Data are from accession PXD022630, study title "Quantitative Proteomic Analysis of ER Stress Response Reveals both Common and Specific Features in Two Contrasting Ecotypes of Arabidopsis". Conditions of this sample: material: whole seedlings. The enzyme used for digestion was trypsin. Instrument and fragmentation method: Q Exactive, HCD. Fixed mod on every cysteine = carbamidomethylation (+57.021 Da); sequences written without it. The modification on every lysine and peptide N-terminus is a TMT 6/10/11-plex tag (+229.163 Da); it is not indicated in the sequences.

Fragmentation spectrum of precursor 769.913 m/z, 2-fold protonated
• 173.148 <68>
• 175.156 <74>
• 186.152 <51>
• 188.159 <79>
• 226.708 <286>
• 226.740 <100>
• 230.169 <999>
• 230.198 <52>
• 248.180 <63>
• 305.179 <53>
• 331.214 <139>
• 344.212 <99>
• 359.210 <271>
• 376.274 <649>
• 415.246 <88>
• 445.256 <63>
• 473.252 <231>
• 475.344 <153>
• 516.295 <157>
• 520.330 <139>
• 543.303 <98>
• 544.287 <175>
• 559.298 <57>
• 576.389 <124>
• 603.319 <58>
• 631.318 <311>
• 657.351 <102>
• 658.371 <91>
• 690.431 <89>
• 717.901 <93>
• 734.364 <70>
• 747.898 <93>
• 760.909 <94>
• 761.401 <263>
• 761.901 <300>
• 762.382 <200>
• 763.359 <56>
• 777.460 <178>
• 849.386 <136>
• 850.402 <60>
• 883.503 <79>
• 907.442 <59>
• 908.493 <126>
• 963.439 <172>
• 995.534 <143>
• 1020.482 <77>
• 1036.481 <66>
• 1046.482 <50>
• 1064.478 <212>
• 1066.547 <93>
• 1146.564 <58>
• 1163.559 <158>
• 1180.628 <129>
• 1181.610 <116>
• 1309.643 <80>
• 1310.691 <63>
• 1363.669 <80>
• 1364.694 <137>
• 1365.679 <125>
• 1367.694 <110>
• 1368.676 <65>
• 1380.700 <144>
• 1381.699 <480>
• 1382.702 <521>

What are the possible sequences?
1. ENASMSNTVK (almost certain)

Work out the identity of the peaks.
whole tag = 230.17; a1 = 331.21; b1 = 359.21; y1 = 376.27; a2 = 445.26; b2 = 473.25; y2 = 475.34; a3 = 516.30; b3 = 544.29; y3 = 576.39; a4 = 603.32; b4 = 631.32; y4 = 690.43; a5 = 734.36; p-18(2+) = 760.91; p-17(2+) = 761.40; p-17(2+) iso1 = 761.90; b5 = 762.38; y5 = 777.46; b6 = 849.39; b6 iso1 = 850.40; y6 = 908.49; b7 = 963.44; y7 = 995.53; a8 = 1036.48; b8-18 = 1046.48; b8 = 1064.48; y8 = 1066.55; b9 = 1163.56; y9 = 1180.63